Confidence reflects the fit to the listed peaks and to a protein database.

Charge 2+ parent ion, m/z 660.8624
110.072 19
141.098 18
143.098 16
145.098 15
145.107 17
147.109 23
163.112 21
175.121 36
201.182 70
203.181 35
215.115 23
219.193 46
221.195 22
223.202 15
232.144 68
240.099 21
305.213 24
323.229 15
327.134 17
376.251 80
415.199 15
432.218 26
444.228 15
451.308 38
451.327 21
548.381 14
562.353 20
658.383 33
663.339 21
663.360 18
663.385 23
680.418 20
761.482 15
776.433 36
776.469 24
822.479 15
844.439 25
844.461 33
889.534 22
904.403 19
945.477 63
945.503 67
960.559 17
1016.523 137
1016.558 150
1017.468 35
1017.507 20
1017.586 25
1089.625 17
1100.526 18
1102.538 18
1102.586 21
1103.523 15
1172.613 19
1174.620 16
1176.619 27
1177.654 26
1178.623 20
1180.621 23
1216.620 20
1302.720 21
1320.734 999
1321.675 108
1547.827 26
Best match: (+304.21)-ATGELIAEGR
Estimated confidence: 99%
Formula: C49[13C]7H97N16[15N]O19; Monoisotopic mass: 1319.7352 Da; Cleavages seen: 8 of 9; Stretches of unproven order: G3-E4
Matched peaks: 175.121 -> y1 | 215.115 -> y2-NH3 | 232.144 -> y2 | 305.213 -> cleaved tag | 376.251 -> b1 | 415.199 -> y4-NH3 | 432.218 -> y4 | 658.383 -> y6 | 663.360 -> b4 | 776.433 -> b5 | 844.461 -> y8 | 889.534 -> b6 | 945.503 -> y9 | 960.559 -> b7 | 1089.625 -> b8

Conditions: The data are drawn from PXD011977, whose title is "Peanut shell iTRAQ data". Sample species: Arachis hypogaea. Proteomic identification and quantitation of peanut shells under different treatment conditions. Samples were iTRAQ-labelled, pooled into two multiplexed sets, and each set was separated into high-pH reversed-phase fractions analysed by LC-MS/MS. Sample details: run type: fraction series; material: shell; extract: high-pH reversed-phase peptide fraction; itraq channels: mixed treatment conditions. Peptides were produced with trypsin as the protease. Mass spectrometer: TripleTOF 5600.